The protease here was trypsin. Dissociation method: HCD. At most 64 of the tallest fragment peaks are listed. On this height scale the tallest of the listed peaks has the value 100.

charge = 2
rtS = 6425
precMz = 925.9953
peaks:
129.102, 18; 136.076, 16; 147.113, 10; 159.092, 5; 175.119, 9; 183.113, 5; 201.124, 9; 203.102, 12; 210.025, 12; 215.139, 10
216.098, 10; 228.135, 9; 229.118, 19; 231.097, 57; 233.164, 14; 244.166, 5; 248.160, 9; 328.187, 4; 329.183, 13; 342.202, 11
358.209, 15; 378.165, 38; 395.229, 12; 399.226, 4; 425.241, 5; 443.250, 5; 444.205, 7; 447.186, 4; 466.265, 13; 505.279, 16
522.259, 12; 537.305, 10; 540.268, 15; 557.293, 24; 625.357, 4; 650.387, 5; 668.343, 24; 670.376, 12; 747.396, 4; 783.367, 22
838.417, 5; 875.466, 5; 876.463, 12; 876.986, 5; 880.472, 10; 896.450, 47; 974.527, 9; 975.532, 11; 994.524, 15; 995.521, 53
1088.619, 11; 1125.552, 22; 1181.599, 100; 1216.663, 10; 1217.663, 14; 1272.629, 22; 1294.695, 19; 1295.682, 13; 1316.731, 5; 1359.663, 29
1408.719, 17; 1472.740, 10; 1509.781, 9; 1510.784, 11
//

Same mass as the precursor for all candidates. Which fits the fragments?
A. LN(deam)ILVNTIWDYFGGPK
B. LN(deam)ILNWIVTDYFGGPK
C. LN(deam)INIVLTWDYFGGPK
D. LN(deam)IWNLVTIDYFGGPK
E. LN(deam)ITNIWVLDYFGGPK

Choose E, LN(deam)ITNIWVLDYFGGPK. b and y ions with a match: 9 for A, 9 for B, 9 for C, 10 for D and 17 for E.

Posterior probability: 0.90
Peak assignments:
* 147.113 = y1
* 244.166 = y2
* 358.209 = y4
* 505.279 = y5
* 668.343 = y6
* 783.367 = y7
* 896.450 = y8
* 995.521 = y9
* 1181.599 = y10
* 1294.695 = y11
* 1408.719 = y12
* 1509.781 = y13
* 229.118 = b2
* 342.202 = b3
* 443.250 = b4
* 557.293 = b5
* 670.376 = b6
* 129.102 = y1-H2O
* 425.241 = b4-H2O
* 540.268 = b5-NH3
* 201.124 = a2
* 215.139 = internal IT
* 216.098 = internal TN
* 228.135 = internal NI
* 328.187 = internal VLD
* 329.183 = internal ITN
* 136.076 = Y immonium
* 159.092 = W immonium
* 1510.784 = y13 iso1